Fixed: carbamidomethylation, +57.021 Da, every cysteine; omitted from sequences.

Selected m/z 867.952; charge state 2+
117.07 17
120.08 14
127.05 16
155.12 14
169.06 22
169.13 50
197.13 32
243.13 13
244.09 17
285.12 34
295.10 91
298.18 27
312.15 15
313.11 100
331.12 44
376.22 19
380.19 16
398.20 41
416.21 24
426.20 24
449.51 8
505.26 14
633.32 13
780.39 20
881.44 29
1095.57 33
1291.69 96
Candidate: EGGSIPVTLTFQEATGK
Certainty: 99%
Molecular formula: C76H123N19O27
Explained intensity: 66%
Cleavages seen: 9 of 16
Interpreted peaks: 120.08: imm. F, 169.06: b2-H2O, 169.13: PV-CO internal, 197.13: PV internal, 244.09: b3, 298.18: SIP internal, 313.11: b4-H2O, 331.12: b4, 376.22: y4, 426.20: b5-H2O, 505.26: y5, 633.32: y6, 780.39: y7, 881.44: y8, 1095.57: y10, 1291.69: y12

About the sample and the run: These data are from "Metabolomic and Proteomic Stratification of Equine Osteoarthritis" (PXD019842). Organism(s): Equus caballus. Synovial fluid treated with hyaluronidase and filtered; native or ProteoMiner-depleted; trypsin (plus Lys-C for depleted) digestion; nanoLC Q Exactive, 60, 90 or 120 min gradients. Conditions of this sample: material: synovial fluid; extract: ProteoMiner depleted. Proteins were digested with trypsin. Data acquired on Q Exactive.